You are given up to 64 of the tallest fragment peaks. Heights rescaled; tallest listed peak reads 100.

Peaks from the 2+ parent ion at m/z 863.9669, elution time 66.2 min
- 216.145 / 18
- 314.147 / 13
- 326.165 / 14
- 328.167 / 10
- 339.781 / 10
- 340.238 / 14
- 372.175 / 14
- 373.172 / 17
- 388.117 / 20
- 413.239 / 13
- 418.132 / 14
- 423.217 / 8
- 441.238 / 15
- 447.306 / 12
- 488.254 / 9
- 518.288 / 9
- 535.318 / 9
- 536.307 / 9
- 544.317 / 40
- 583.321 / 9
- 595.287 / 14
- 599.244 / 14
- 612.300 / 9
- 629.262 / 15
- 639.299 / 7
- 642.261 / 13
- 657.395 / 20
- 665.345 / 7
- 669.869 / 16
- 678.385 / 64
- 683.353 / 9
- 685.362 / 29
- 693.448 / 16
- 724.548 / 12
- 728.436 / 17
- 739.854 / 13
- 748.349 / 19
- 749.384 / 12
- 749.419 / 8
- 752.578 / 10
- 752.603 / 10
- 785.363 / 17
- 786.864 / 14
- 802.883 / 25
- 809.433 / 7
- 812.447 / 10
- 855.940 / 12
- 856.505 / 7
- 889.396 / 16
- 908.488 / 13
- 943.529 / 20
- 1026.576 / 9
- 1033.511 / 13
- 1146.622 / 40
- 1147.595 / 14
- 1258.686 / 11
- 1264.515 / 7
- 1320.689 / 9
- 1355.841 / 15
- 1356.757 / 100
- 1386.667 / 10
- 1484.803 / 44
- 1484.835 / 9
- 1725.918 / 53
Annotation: 678.385 (y13(2+)); 1484.803 (y14); 544.317 (y5); 943.529 (y9); 657.395 (y6); 728.436 (y7); 669.869 (y13-17(2+)); 372.175 (b3); 413.239 (internal PITT); 683.353 (b6); 1026.576 (y10-18); 665.345 (b6-18); 856.505 (y8)
Likeliest peptide: EIEPITTSQALQIAGR - confident
Molecular formula: C74H127N21O26 | Intensity explained: 26% | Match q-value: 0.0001 | Taxon: Bos taurus | Precursor neutral mass: 1725.919 Da

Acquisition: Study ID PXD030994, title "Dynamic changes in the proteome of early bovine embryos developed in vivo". Species: Bos taurus. Digested with trypsin. Which instrument? timsTOF Pro.